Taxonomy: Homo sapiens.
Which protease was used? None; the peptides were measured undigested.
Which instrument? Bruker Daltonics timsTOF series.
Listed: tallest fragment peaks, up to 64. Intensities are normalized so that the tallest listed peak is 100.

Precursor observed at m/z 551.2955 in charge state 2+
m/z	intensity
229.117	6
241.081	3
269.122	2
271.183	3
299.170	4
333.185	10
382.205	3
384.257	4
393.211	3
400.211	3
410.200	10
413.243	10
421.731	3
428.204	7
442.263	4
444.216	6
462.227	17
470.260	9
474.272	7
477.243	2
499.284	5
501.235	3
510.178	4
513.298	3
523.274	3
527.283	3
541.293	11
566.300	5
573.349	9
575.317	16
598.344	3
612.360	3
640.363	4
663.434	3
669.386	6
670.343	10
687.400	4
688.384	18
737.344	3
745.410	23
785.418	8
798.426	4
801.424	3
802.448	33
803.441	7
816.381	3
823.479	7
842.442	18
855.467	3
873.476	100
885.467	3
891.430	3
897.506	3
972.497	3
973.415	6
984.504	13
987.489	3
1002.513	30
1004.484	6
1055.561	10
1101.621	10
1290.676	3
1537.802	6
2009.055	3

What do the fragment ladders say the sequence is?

The neutral mass of the precursor (m/z 551.2955, 2+) is 1100.576 Da.

y ladder (C-terminus first), start = water + proton (19.018):
y2 333.185: +314.167 = possibly K + W (order not shown)
y3 462.227: +129.042 = E
y4 575.317: +113.090 = L/I
y5 688.384: +113.067 = L/I
y6 745.410: +57.026 = G
y7 802.448: +57.038 = G
y8 873.476: +71.028 = A
y9 1002.513: +129.037 = E
MH+ exceeds the last y ion by 99.07, corresponding to V

Stepping through the b ions from the N-terminus, beginning from a proton (1.007):
b2 229.117: +228.110 = possibly D + L/I, or E + V, or M + P (order not shown)
b 527.283: +298.166 = a stretch that the mass alone does not identify
b 640.363: +113.080 = L/I
b 897.506: +257.143 = possibly E + K, or R + T (order not shown)
MH+ minus water minus the last b ion: 186.07 = W

Between the cleavages of b 897.506 and y 333.185, by the precursor mass: 128.10 = K

Peptide match VEAGGLLEKW; calc. mass 1100.587 Da. The masses do not tell L from I, so that choice is not read from the ladders.

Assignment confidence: near certain, 99%
Labelled peaks:
mz,ion
873.476,y8+
802.448,y7+
1002.513,y9+
745.410,y6+
688.384,y5+
462.227,y3+
575.317,y4+
984.504,y9-H2O+
413.243,int. GLLE
333.185,y2+
785.418,y7-NH3+
803.441,y7+ 13C
444.216,y3-H2O+
229.117,b2+
499.284,a6+
299.170,int. AGGL
640.363,b7+
527.283,b6+
855.467,y8-H2O+
612.360,a7+
897.506,b9+
393.211,y7-NH3++